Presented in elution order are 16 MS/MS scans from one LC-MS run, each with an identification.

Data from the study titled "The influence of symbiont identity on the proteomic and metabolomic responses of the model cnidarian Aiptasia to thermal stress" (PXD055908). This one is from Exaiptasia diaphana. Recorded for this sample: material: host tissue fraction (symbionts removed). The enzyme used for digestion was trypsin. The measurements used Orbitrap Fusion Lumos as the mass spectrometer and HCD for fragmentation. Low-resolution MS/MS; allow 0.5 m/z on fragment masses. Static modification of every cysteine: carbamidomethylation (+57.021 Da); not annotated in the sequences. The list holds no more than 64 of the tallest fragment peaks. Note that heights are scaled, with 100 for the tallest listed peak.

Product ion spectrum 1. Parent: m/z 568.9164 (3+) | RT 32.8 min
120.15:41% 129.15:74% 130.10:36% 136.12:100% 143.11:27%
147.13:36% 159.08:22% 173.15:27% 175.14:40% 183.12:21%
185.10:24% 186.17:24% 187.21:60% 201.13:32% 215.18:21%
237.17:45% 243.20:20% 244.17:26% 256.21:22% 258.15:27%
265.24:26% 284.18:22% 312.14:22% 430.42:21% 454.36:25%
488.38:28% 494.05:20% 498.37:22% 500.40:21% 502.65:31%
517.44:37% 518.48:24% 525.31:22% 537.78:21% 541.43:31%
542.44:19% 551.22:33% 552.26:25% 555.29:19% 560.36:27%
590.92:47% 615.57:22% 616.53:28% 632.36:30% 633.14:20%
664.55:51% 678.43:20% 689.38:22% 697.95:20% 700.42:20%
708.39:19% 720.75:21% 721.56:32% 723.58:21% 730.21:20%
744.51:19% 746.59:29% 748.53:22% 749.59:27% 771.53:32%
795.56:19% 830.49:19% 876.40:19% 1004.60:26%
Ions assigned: 175.14 is y1, 517.44 is y9^2, 590.92 is y10^2, 664.55 is y11^2, 720.75 is y12^2, 771.53 is y13^2, 265.24 is b2, 525.31 is b4, 615.57 is b10^2, 708.39 is b12^2, 237.17 is a2, 120.15 is immonium F, 136.12 is immonium Y
Match: YTIM[Oxidation]FGPDKCGEDR (very strong)
Residues the ladder does not order: G6-C10, G11-E12

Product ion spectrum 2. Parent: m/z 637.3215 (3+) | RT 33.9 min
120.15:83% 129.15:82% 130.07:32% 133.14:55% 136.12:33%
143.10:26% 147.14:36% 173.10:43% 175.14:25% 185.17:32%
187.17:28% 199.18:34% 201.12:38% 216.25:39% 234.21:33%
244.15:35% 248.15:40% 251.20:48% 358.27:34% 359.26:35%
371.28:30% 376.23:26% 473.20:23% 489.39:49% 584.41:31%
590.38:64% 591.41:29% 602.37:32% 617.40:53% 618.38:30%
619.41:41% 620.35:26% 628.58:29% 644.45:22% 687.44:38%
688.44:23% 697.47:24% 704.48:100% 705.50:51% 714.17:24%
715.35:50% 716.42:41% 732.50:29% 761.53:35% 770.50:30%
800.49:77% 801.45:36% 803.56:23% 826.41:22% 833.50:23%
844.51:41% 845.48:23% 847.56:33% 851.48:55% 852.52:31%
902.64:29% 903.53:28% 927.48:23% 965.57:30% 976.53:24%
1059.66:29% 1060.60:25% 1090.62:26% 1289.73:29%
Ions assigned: 147.14 is y1, 248.15 is y2, 376.23 is y3, 489.39 is y4, 590.38 is y5, 704.48 is y6, 851.48 is y7, 965.57 is y8, 201.12 is b2, 251.20 is b5^2, 602.37 is b6, 715.35 is b7, 844.51 is b8, 1059.66 is b10, 129.15 is y1-18, 833.50 is y7-18, 697.47 is b7-18, 826.41 is b8-18, 927.48 is b9-18, 173.10 is a2, 358.27 is b7^2 or y3-18, 473.20 is b9^2 or a5, 120.15 is immonium F, 591.41 is y5+i, 845.48 is b8+i, 852.52 is y7+i
Match: AEDKGTLETNFNTLQTK (very strong)
Residues the ladder does not order: A1-E2, D3-G5

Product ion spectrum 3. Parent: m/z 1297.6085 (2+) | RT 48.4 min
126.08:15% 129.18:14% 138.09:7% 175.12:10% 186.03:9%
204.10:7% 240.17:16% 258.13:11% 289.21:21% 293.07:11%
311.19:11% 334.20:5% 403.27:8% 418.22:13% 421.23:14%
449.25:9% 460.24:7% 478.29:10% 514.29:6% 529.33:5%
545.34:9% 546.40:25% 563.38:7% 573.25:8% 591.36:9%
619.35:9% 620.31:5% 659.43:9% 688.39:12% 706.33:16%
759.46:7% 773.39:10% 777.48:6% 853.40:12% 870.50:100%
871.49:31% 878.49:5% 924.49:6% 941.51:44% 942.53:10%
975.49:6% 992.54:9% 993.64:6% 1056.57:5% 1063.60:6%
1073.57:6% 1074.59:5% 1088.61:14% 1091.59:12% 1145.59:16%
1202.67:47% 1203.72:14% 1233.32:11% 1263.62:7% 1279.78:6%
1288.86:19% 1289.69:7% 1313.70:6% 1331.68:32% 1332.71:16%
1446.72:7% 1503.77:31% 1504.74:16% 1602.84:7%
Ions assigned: 175.12 is y1, 289.21 is y2, 418.22 is y3, 546.40 is y4, 659.43 is y5, 773.39 is y6, 870.50 is y7, 941.51 is y8, 1088.61 is y9, 1145.59 is y10, 1202.67 is y11, 1331.68 is y12, 1446.72 is y13, 1503.77 is y14, 1602.84 is y15, 1233.32 is y23^2, 258.13 is b2, 421.23 is b3, 478.29 is b4, 591.36 is b5, 706.33 is b6, 777.48 is b7, 878.49 is b8, 992.54 is b9, 1091.59 is b10, 1263.62 is b12, 529.33 is y4-17, 853.40 is y7-17, 924.49 is y8-17, 1313.70 is y12-18, 240.17 is b2-18, 403.27 is b3-18, 460.24 is b4-18, 573.25 is b5-18, 688.39 is b6-18, 759.46 is b7-18, 975.49 is b9-17, 1073.57 is b10-18, 563.38 is a5, 1063.60 is a10, 1288.86 is precursor-18^2, 871.49 is y7+i, 942.53 is y8+i, 993.64 is b9+i, 1203.72 is y11+i, 1332.71 is y12+i, 1504.74 is y14+i
Match: EKYGIDATNVGDEGGFAPNIQENR (very strong)
Residues the ladder does not order: none

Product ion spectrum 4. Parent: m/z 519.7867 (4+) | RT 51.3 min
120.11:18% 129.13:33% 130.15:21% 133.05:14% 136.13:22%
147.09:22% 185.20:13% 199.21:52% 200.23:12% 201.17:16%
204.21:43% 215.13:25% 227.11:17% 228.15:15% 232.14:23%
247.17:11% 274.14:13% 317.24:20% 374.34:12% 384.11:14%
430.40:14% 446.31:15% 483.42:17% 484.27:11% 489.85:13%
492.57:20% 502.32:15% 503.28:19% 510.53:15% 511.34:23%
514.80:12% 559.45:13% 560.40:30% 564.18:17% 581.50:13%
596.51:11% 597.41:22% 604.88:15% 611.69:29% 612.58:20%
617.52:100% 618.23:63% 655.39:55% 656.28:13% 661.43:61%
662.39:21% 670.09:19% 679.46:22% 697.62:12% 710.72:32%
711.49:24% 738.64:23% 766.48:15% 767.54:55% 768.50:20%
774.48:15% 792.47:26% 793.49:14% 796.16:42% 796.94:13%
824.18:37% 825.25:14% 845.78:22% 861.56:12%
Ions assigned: 147.09 is y1, 204.21 is y2, 317.24 is y3, 430.40 is y4, 670.09 is y12^2, 738.64 is y13^2, 796.16 is y14^2, 845.78 is y15^2, 617.52 is y16^3, 655.39 is y17^3, 227.11 is b2, 774.48 is b13^2, 824.18 is b14^2, 129.13 is y1-18, 199.21 is a2
Match: LLCVDHDNVRPDLVILGK (very strong)
Residues the ladder does not order: D7-L13

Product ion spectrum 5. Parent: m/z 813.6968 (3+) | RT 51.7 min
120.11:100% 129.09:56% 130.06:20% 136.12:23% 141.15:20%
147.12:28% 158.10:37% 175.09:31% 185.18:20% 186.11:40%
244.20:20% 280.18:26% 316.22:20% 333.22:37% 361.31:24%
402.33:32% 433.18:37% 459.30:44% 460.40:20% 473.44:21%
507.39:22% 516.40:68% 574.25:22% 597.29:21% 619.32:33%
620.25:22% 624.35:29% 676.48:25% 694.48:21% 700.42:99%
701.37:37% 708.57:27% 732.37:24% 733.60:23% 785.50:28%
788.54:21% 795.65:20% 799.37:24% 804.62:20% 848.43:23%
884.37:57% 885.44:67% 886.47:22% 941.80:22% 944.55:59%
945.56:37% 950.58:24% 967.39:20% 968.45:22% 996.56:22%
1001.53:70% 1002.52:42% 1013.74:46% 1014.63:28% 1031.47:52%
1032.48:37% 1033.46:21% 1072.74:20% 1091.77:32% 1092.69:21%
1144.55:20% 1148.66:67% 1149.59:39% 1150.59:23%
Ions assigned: 147.12 is y1, 402.33 is y4, 459.30 is y5, 619.32 is y6, 732.37 is y7, 944.55 is y9, 1001.53 is y10, 1148.66 is y11, 624.35 is b6, 361.31 is b7^2, 884.37 is b8, 1031.47 is b9, 516.40 is b9^2, 1144.55 is b10, 120.11 is immonium F, 136.12 is immonium Y, 945.56 is y9+i, 1002.52 is y10+i, 1032.48 is b9+i, 1149.59 is y11+i
Match: NLHGDSPYM[Oxidation]IM[Oxidation]FGPDICGPGTK (very strong)
Residues the ladder does not order: N1-S6, P14-D15, P19-T21

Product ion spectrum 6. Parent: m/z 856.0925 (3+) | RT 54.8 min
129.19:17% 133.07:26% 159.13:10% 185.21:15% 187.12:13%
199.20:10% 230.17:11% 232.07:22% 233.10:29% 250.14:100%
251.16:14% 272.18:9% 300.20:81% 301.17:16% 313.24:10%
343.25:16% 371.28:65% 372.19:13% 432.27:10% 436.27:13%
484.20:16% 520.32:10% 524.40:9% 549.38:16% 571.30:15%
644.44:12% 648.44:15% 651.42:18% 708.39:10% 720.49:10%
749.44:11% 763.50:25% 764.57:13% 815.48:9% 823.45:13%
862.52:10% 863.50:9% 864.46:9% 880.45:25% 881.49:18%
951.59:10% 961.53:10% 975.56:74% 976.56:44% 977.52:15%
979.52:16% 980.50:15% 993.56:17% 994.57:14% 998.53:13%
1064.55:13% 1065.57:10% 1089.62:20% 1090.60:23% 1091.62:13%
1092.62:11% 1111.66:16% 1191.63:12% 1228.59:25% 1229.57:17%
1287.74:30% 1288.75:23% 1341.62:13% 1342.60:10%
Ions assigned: 436.27 is y4, 549.38 is y5, 763.50 is y7, 975.56 is y9, 1089.62 is y10, 1287.74 is y12, 651.42 is b6, 880.45 is b8, 993.56 is b9, 1064.55 is b10, 862.52 is b8-18, 644.44 is y12^2 or y6-18, 159.13 is immonium W, 764.57 is y7+i, 881.49 is b8+i, 976.56 is y9+i, 1065.57 is b10+i, 1288.75 is y12+i
Match: GHNGWVTQIATNPTNPDTILSSSR (strong)
Residues the ladder does not order: G1-V6, T7-Q8, T11-N12, P13-T14, P16-D17, T18-I19, S21-R24

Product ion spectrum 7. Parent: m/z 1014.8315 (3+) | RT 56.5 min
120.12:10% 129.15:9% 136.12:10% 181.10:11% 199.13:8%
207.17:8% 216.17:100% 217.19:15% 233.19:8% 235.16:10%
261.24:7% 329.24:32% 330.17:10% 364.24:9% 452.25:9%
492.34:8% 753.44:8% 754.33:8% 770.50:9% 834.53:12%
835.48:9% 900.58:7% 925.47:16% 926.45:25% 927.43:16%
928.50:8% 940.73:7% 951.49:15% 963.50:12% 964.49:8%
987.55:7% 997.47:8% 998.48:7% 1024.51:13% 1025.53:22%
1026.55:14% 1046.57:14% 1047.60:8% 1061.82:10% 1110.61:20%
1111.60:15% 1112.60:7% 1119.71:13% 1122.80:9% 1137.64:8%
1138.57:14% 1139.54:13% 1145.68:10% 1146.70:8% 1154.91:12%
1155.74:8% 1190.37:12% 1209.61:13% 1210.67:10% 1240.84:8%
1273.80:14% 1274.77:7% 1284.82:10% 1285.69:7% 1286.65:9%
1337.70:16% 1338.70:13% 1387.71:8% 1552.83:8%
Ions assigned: 492.34 is y4, 834.53 is y7, 963.50 is y8, 1110.61 is y9, 1209.61 is y10, 1337.70 is y11, 940.73 is y16^2, 1061.82 is y18^2, 1154.91 is y20^2, 1190.37 is y21^2, 1240.84 is y22^2, 216.17 is b2, 329.24 is b3, 129.15 is y1-18, 199.13 is b2-17, 1145.68 is y20-18^2 or b11-18, 120.12 is immonium F, 964.49 is y8+i, 1111.60 is y9+i, 1210.67 is y10+i, 1338.70 is y11+i
Match: SQIFSTAADNQQTVTIQVFEGERPM[Oxidation]TK (very strong)
Residues the ladder does not order: S1-Q2, F4-S5, A8-D9, N10-Q11, Q12-I16, G21-R23, P24-K27

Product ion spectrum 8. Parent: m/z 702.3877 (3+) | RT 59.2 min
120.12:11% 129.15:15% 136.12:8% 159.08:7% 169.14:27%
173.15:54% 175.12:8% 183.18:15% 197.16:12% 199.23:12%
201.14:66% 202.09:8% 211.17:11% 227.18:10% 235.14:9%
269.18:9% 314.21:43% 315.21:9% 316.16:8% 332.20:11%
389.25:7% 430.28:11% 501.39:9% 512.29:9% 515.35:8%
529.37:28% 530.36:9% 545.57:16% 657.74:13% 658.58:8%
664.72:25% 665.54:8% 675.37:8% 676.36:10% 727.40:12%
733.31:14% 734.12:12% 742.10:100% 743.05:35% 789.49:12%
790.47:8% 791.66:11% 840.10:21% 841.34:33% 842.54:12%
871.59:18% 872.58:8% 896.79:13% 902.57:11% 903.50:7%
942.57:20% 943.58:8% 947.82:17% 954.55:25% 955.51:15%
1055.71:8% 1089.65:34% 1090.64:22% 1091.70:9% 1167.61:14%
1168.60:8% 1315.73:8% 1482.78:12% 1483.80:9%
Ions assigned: 389.25 is y4, 727.40 is y8, 841.34 is y9, 954.55 is y10, 1167.61 is y12, 657.74 is y13^2, 1482.78 is y15, 742.10 is y15^2, 840.10 is y17^2, 896.79 is y18^2, 201.14 is b2, 314.21 is b3, 129.15 is y1-18, 183.18 is b2-18, 173.15 is a2, 791.66 is y16^2 or b8, 120.12 is immonium F, 842.54 is y9+i, 955.51 is y10+i, 1168.60 is y12+i, 1483.80 is y15+i
Match: TVILPVPAFNVINGGSHAGNK (very strong)
Residues the ladder does not order: T1-V2, P5-V6, P7-A8, N10-V11, G14-H17, A18-K21

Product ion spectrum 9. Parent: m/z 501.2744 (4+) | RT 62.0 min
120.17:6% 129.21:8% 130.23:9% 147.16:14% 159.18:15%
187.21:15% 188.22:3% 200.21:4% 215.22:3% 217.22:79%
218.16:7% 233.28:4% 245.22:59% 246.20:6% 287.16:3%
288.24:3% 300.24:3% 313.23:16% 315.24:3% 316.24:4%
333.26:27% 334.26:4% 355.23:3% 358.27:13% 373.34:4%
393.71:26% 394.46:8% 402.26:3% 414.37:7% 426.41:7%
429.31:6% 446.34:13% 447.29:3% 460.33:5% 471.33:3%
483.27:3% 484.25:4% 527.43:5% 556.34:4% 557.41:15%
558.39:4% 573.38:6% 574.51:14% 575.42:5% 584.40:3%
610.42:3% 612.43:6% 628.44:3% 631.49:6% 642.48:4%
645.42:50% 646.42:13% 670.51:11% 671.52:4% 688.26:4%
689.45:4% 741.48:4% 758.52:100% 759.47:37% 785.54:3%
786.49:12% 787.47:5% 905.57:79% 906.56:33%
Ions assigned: 147.16 is y1, 333.26 is y2, 631.49 is y10^2, 414.37 is b4, 527.43 is b5, 628.44 is b6, 741.48 is b7, 557.41 is b15^3, 130.23 is y1-17, 316.24 is y2-17, 610.42 is b6-18, 159.18 is immonium W
Match: KGDILTLLNASNKDWWK (strong)
Residues the ladder does not order: K1-I4, L8-W15

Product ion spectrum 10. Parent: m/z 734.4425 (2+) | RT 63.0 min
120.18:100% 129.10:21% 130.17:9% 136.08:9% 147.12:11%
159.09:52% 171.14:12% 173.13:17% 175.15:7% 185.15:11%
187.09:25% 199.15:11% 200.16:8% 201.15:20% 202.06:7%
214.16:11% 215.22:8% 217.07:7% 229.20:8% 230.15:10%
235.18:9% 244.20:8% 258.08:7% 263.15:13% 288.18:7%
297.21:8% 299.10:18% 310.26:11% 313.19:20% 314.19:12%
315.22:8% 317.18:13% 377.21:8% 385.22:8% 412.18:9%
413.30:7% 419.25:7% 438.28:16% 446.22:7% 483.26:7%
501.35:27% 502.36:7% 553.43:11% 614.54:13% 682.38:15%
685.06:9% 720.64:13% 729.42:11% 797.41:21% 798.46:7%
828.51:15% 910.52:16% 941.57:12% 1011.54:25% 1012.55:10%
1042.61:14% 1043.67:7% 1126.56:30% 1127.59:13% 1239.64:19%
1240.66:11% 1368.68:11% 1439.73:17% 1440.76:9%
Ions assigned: 147.12 is y1, 501.35 is y5, 614.54 is y6, 729.42 is y7, 828.51 is y8, 941.57 is y9, 1042.61 is y10, 685.06 is y13^2, 199.15 is b2, 313.19 is b3, 129.10 is y1-18, 230.15 is y2-18, 483.26 is y5-18, 171.14 is a2, 502.36 is y5+i, 1043.67 is y10+i
Match: VVNLTLVDLPGVTK (very strong)
Residues the ladder does not order: P10-T13

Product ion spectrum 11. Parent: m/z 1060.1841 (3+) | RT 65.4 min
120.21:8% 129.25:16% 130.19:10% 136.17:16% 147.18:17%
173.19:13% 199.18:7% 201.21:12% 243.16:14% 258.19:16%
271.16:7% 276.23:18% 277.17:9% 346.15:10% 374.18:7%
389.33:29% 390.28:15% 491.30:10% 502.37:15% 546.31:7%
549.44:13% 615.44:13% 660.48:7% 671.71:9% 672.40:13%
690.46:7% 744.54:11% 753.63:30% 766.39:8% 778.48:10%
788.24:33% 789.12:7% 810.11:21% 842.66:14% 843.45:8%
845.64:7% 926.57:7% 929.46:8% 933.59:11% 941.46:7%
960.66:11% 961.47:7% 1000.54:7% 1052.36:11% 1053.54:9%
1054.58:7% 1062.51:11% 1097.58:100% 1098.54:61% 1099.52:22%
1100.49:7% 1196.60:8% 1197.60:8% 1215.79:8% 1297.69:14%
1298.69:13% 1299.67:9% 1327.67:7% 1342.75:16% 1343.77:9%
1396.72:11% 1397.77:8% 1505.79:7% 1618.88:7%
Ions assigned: 390.28 is y3, 766.39 is y6, 929.46 is y7, 1000.54 is y8, 1097.58 is y9, 549.44 is y9^2, 1196.60 is y10, 1297.69 is y11, 1396.72 is y12, 690.46 is b6, 842.66 is b16^2, 243.16 is b2-17, 672.40 is b6-18, 389.33 is b3 or b7^2, 120.21 is immonium F, 136.17 is immonium Y, 1098.54 is y9+i
Match: MKETAESYLGSTVTNAVVTVPAYFNDSQR (very strong)
Residues the ladder does not order: M1-E6, S7-A16, F24-D26, S27-R29

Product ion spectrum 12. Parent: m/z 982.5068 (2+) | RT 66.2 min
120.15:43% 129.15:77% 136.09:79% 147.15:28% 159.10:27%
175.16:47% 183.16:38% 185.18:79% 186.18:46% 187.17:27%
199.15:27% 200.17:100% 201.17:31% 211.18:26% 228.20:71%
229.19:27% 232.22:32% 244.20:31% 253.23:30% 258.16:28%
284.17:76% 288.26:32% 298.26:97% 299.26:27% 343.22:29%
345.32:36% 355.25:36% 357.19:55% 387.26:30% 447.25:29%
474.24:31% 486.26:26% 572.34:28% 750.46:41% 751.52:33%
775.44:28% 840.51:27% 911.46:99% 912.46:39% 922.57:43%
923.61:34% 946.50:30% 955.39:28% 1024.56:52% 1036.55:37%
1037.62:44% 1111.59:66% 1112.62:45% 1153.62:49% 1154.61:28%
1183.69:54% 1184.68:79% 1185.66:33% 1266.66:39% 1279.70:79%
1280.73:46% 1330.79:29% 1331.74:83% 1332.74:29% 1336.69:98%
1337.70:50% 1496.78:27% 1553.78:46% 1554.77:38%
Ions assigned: 175.16 is y1, 232.22 is y2, 345.32 is y3, 911.46 is y8, 1024.56 is y9, 1111.59 is y10, 1279.70 is y12, 1336.69 is y13, 1496.78 is y14, 1553.78 is y15, 185.18 is b2, 298.26 is b3, 474.24 is y4-18, 922.57 is b10-18, 120.15 is immonium F, 912.46 is y8+i, 1112.62 is y10+i, 1280.73 is y12+i, 1337.70 is y13+i, 1554.77 is y15+i
Match: IALLGCGPASISCATFLGR (very strong)
Residues the ladder does not order: I1-A2, P8-A9, S12-F16

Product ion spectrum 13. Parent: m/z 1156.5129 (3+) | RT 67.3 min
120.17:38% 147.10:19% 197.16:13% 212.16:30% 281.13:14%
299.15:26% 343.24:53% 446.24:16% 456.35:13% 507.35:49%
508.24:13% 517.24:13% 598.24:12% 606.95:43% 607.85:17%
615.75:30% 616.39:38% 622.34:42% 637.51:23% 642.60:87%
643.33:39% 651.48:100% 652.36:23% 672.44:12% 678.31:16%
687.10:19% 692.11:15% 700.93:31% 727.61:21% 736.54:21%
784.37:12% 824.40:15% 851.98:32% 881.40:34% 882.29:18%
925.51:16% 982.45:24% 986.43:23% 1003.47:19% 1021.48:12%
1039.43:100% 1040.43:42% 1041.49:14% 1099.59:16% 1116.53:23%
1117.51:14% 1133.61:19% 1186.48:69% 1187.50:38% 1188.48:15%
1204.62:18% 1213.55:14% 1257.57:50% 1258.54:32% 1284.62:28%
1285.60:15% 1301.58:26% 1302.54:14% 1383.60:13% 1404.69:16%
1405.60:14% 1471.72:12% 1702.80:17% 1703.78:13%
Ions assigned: 507.35 is y4, 622.34 is y5, 824.40 is y7, 881.40 is y8, 982.45 is y9, 1039.43 is y10, 1186.48 is y11, 1257.57 is y12, 1404.69 is y13, 1702.80 is y16, 851.98 is y16^2, 925.51 is y17^2, 672.44 is b6, 1003.47 is b9, 1116.53 is b10, 615.75 is b11^2, 1301.58 is b12, 651.48 is b12^2, 700.93 is b13^2, 1471.72 is b14, 736.54 is b14^2, 1021.48 is y10-18, 212.16 is b2-18, 517.24 is b5-18, 784.37 is b7-17, 986.43 is b9-17, 1099.59 is b10-17, 1213.55 is b11-17, 1284.62 is b12-17, 1383.60 is b13-17, 120.17 is immonium F, 508.24 is y4+i, 882.29 is y8+i, 1040.43 is y10+i, 1117.51 is b10+i, 1187.50 is y11+i, 1258.54 is y12+i, 1285.60 is b12-17+i, 1302.54 is b12+i, 1405.60 is y13+i, 1703.78 is y16+i
Match: QTFTGHESDINAVAFFPNSFAFGTGSDDATCR (very strong)
Residues the ladder does not order: Q1-H6, E7-D9, P17-S19, S26-D27, A29-R32

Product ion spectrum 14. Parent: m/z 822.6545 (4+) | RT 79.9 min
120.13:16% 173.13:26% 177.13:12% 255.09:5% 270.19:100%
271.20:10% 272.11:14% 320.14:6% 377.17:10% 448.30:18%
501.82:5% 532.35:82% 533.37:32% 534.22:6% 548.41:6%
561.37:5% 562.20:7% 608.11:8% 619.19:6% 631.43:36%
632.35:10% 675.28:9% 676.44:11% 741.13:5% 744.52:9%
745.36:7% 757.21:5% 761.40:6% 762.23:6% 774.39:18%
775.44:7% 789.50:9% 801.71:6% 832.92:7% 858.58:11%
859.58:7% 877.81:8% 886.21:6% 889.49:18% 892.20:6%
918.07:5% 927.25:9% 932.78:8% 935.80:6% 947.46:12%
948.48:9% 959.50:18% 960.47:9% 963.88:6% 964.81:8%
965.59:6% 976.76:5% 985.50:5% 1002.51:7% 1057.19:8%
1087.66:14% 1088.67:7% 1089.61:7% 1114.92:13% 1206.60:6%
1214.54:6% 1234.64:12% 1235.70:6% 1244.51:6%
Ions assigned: 676.44 is y5, 789.50 is y6, 963.88 is y16^2, 1057.19 is y18^2, 1114.92 is y19^2, 761.40 is b7, 947.46 is b9, 270.19 is y2-18, 985.50 is y8-18, 1244.51 is b12-18, 1234.64 is a12, 631.43 is b6-17 or b12^2, 120.13 is immonium F, 948.48 is b9+i
Match: KAFDDAIADLDSVDEEGYKDSTLIM[Oxidation]QLLR (strong)
Residues the ladder does not order: K1-I7, A8-D9, S12-V13, D14-L23, M25-R29

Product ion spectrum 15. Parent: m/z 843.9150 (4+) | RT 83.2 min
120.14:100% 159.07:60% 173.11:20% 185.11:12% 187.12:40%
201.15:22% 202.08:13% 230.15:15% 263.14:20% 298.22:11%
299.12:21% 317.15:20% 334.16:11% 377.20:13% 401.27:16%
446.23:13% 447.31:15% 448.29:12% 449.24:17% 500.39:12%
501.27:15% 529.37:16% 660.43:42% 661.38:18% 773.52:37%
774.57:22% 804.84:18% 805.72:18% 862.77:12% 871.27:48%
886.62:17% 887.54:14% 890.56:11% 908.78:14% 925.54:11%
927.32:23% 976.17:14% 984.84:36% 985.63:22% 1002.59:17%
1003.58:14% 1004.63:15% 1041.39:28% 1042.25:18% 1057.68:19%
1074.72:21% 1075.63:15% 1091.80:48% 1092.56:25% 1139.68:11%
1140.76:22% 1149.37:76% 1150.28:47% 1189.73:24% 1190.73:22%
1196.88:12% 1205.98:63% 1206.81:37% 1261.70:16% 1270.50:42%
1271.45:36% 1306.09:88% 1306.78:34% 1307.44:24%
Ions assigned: 401.27 is y3, 201.15 is y3^2, 529.37 is y4, 660.43 is y5, 773.52 is y6, 886.62 is y7, 1074.72 is y9, 1189.73 is y10, 862.77 is y14^2, 927.32 is y15^2, 984.84 is y16^2, 1041.39 is y17^2, 1091.80 is y18^2, 1149.37 is y19^2, 1205.98 is y20^2, 1270.50 is y21^2, 1306.09 is y22^2, 871.27 is y22^3, 908.78 is y23^3, 187.12 is b2, 334.16 is b3, 449.24 is b4, 1057.68 is y9-17, 1196.88 is y20-18^2, 159.07 is a2, 120.14 is immonium F, 661.38 is y5+i, 774.57 is y6+i, 1075.63 is y9+i, 1190.73 is y10+i
Match: DAFDNSIAELDTLDEDKYKDSTLIMQLLR (very strong)
Residues the ladder does not order: D1-A2, N5-S6, D16-K19, S21-T22, L27-R29

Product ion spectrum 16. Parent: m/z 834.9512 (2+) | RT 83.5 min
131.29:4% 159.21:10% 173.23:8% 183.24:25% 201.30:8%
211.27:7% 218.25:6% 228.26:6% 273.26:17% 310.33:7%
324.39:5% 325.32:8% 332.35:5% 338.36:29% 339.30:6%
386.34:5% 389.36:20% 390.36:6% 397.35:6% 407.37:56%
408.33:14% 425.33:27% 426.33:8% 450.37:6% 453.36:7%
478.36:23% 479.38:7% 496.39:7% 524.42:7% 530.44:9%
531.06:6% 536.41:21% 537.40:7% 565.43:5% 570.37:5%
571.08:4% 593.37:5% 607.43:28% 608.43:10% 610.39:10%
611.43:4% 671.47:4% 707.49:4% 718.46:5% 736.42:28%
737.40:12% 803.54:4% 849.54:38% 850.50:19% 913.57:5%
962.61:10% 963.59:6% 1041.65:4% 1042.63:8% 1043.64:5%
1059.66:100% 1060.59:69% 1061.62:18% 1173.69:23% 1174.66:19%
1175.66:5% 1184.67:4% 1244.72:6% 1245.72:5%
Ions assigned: 218.25 is y2, 332.35 is y3, 389.36 is y4, 536.41 is y5, 607.43 is y6, 736.42 is y7, 849.54 is y8, 962.61 is y9, 1059.66 is y10, 530.44 is y10^2, 1173.69 is y11, 1244.72 is y12, 338.36 is b3, 425.33 is b4, 496.39 is b5, 610.39 is b6, 707.49 is b7, 201.30 is y2-17, 718.46 is y7-18, 1041.65 is y10-18, 1042.63 is y10-17, 407.37 is b4-18, 478.36 is b5-18, 593.37 is b6-17, 803.54 is b8-17, 310.33 is a3, 397.35 is a4, 390.36 is y4+i, 426.33 is b4+i, 537.40 is y5+i, 608.43 is y6+i, 611.43 is b6+i, 737.40 is y7+i, 850.50 is y8+i, 963.59 is y9+i, 1043.64 is y10-17+i, 1060.59 is y10+i, 1174.66 is y11+i, 1245.72 is y12+i
Match: [Gln->pyro-Glu]-QLLSANPILEAFGNAK (very strong)
Residues the ladder does not order: Q1-L3, A15-K16